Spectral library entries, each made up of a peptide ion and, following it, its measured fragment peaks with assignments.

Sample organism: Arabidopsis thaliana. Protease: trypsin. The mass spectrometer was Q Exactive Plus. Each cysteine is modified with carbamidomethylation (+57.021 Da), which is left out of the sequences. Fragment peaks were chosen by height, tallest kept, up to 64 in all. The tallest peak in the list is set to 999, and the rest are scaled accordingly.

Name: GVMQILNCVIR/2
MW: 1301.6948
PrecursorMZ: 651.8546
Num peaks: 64
101.071 61 immonium Q
102.055 110
104.053 597 immonium M
110.071 39
114.055 86
120.080 106
129.102 380 a2
130.086 34
136.075 66
147.112 44
149.074 192
157.097 155 b2
159.091 26
175.119 275 y1
185.164 27
197.127 64
199.108 25
199.180 27
201.122 26
214.155 73 internal QI-28
225.159 27
232.111 24 internal MQ-28
242.150 55 internal QI
243.074 54
243.096 85
243.114 71
244.164 134
260.104 636 internal MQ
270.180 24
271.177 25 y2-17
288.136 132 b3
288.200 106 y2
305.162 104
314.132 53
353.217 46
373.185 76 internal MQI
374.145 26 internal NCV
381.211 57
387.270 54 y3
416.194 91 b4
430.244 49
484.260 48
499.286 71
501.281 51 a5
529.274 48 b5
547.301 148 y4
548.293 30
556.292 35
622.855 26
644.318 30 y5-17
661.341 460 y5
666.354 26
757.395 30 y6-17
774.421 999 y6
887.521 659 y7
888.499 243
987.520 29
998.528 100 y8-17
999.549 52
1015.569 305 y8
1017.568 38
1146.595 113 y9
1147.626 62
1148.588 25
Match confidence: secure, 99%

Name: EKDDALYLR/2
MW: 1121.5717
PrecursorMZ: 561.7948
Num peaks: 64
101.071 26
102.055 34 a1
110.071 38
120.080 65
129.103 999
130.087 59
131.081 91
136.076 139 immonium Y
139.086 32
147.112 104
158.092 46 y1-17
159.077 55
175.119 261 y1
187.145 47
191.117 26
195.113 35
199.143 38
222.124 120
223.107 38
226.117 27
233.128 30
240.133 417 b2-18
241.140 32
258.146 40 b2
271.177 28 y2-17
272.125 37
288.201 109 y2
302.097 29 internal DDA
328.184 29
329.190 49
337.150 70
355.158 131 b3-18
373.173 41 b3
415.182 29 internal DDAL
434.242 28 y3-17
451.264 252 y3
452.172 27
470.188 84 b4-18
479.762 97
488.757 27 y8-17(2+)
497.274 64 y8(2+)
497.767 41
541.216 39 b5-18
544.276 31
552.783 125 parent-18(2+)
553.292 73
564.353 233 y4
565.347 60
626.307 32
635.385 318 y5
654.300 30 b6-18
674.410 35
733.408 28
750.405 266 y6
751.421 85
764.403 27
861.480 52
862.466 41
863.472 59
865.447 650 y7
866.438 259
867.455 42
965.504 32
992.515 38
Match confidence: secure, 99%

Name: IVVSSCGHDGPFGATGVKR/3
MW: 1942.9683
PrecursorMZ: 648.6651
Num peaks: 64
110.071 58 immonium H
120.080 104 immonium F
129.103 140
130.086 30
136.075 149
147.112 81
157.133 16
159.113 26 internal VS-28
171.148 88 internal VV-28
175.119 230 y1
185.164 999 a2
187.108 29 internal VS
192.101 25
199.144 49 internal VV
201.122 31
213.160 678 b2
219.149 139
223.107 112
229.118 15
232.139 51
237.122 35
244.164 31
247.145 69
298.137 37
303.216 49 y2
312.227 39 b3
316.152 15
459.299 42 y4
557.174 15
560.347 50 y5
585.305 39
600.253 33
621.327 41 y12(2+)
628.259 34
630.326 15
631.303 39
644.212 56
688.411 94 y7
689.405 27
729.840 60 y14(2+)
736.333 15
743.283 82
773.365 96 y15(2+)
800.301 31
807.871 28 y16-18(2+)
816.879 224 y16(2+)
817.872 60
848.388 29
851.373 41
857.413 30 y17-18(2+)
857.914 66 y17-17(2+)
866.416 508 y17(2+)
867.408 168
915.952 74 y18(2+)
932.540 56 y9
980.496 42
982.421 36
989.561 208 y10
1032.480 33
1051.533 74
1063.466 26
1099.455 28
1104.599 90 y11
1105.571 53
Match confidence: secure, 99%

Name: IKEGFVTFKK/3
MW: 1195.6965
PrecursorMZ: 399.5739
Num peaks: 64
101.108 13 immonium K
102.055 25 immonium E
110.071 37
120.080 267 immonium F
129.103 999 y1-18
130.086 97 y1-17
136.076 102
147.112 135 y1
169.060 30
173.127 21
175.120 43
177.101 12
187.070 24
192.101 19
193.105 23
201.122 12
219.149 23
221.129 42
226.154 65
231.148 22
238.126 20
240.133 35
242.150 22
242.186 24 b2
244.164 577
249.124 12
257.197 33 y2-18
262.166 20 y4(2+)
274.168 31
275.208 150 y2
276.172 81
301.187 49
334.140 36 internal EGF
374.215 28
377.220 26 internal TFK
387.206 20
401.292 54
422.277 108 y3
423.275 24
434.239 32
462.234 60 internal KEGF
469.262 27 y8-18(2+)
472.217 25
490.226 65
505.321 15 y4-18
523.319 259 y4
524.330 81
531.348 27
532.349 28
533.302 40 y9-18(2+)
541.255 24
542.320 27 y9(2+)
542.812 26
547.326 19 a5
558.336 21
575.319 54 b5
622.383 65 y5
632.403 12
633.399 24
809.420 20
826.484 41 y7
827.475 22
937.521 12 y8-18
955.530 35 y8
Match confidence: secure, 99%

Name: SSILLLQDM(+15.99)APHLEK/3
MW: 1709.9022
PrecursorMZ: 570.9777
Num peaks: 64
101.071 198 immonium Q
102.055 251 immonium E
110.071 777 immonium H
120.080 776
122.081 185
129.066 158
129.103 999 y1-18
130.086 664 y1-17
131.117 203
136.076 657
143.118 143
147.076 238 a2
147.112 644 y1
155.081 115
157.097 138
171.112 115
173.091 219
173.127 302
175.071 190 b2
175.106 126
175.120 448
183.150 112
185.129 116
185.165 185
187.145 134
199.180 887
201.087 149
201.122 265
203.101 112
215.139 153
225.122 135
227.174 697
229.118 145
234.144 120
242.150 433
244.092 108
244.164 114
257.138 158
260.196 136
270.143 742 b3-18
276.155 121 y2
285.134 330
288.156 326 b3
340.260 124 internal ILL
372.224 567
380.204 162
389.238 133 y3
398.219 127
401.237 129 b4
534.253 147 y9-17(2+)
542.764 125 y9(2+)
577.277 144
599.292 115 y10(2+)
623.344 377 y5
678.424 158
694.387 124 y6
740.345 376
742.442 192
841.423 160 y7
853.429 187
892.464 125
956.455 337 y8
1067.490 146 y9-17
1084.499 169 y9
Match confidence: secure, 99%

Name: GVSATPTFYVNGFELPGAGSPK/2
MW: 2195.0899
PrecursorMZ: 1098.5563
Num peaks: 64
120.081 128 immonium F
129.102 295 a2
136.074 149 immonium Y
138.054 40
147.112 35 y1
157.097 78 b2
159.076 93 internal SA
171.111 63 internal TP-28
173.092 41 internal AT
175.119 105
181.097 103 internal TP-18
183.149 36
185.128 37
199.107 130 internal TP
201.124 34
204.087 62
213.124 109
226.117 161 b3-18
242.114 73 internal GSP
244.127 76 b3
244.163 245 y2
260.123 185 internal SAT
281.126 78
282.144 38
287.168 39 a4
297.156 241 b4-18
299.133 219
315.167 139 b4
317.145 121
328.164 135 internal PTF-18
346.175 110 internal PTF
353.184 117
370.168 67 internal PGAGS
370.208 132 y4-18
371.190 105 y4-17
388.217 260 y4
398.201 171 b5-18
416.208 212 b5
481.239 73
509.240 182 internal PTFY
580.312 43
587.283 34
595.330 69 y7-18
608.311 117
613.333 999 y7
614.328 222
726.410 221 y8
743.374 41 b8-18
855.461 106 y9
913.552 146
1002.525 43 y10
1059.551 261 y11
1060.529 128
1156.568 38 y12-17
1173.570 365 y12
1174.599 225
1272.646 195 y13
1273.677 149
1327.638 35
1435.730 185 y14
1436.715 169
1582.792 75 y15
1780.849 263
1782.893 137
Match confidence: secure, 99%